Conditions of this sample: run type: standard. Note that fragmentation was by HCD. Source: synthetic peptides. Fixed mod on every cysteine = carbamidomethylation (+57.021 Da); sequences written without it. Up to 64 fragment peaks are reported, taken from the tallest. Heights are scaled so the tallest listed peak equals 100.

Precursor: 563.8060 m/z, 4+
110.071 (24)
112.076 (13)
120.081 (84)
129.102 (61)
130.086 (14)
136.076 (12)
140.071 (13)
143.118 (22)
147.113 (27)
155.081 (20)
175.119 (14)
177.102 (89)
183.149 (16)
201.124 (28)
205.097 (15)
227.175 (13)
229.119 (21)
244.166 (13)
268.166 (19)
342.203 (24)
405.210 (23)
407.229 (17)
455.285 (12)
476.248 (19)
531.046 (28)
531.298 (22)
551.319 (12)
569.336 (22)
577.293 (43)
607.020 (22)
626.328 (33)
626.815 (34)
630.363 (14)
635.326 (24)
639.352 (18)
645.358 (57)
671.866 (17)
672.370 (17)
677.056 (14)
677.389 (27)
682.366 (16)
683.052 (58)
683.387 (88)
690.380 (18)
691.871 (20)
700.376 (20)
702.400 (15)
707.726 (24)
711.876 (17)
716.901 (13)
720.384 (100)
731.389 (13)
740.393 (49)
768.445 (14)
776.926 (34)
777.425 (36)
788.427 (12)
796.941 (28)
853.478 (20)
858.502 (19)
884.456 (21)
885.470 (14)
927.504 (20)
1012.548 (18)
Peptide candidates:
1. MPGLTSLIGIQEKGHITAGSNK - 0.99
Chemical formula: C97H166N28O31S
Theoretical neutral mass: 2251.1995 Da
Precursor mass error: -2.0 ppm
Matched intensity: 43%
Bonds covered: 13 of 21
Measured neutral mass: 2251.195 Da
Labelled peaks:
mz,ion
147.113,y1
405.210,y4
476.248,y5
577.293,y6
690.380,y7
884.456,y9
1012.548,y10
635.326,y12²⁺
691.871,y13²⁺
720.384,y14²⁺
776.926,y15²⁺
927.504,y18²⁺
707.726,y21³⁺
531.046,y21⁴⁺
700.376,b7
129.102,y1-H2O
130.086,y1-NH3
672.370,y7-H2O
626.328,y12-H2O²⁺
626.815,y12-NH3²⁺
711.876,y14-NH3²⁺
682.366,b7-H2O
268.166,int PGL
110.071,H immonium
531.298,y21⁴⁺ isotope
777.425,y15²⁺ isotope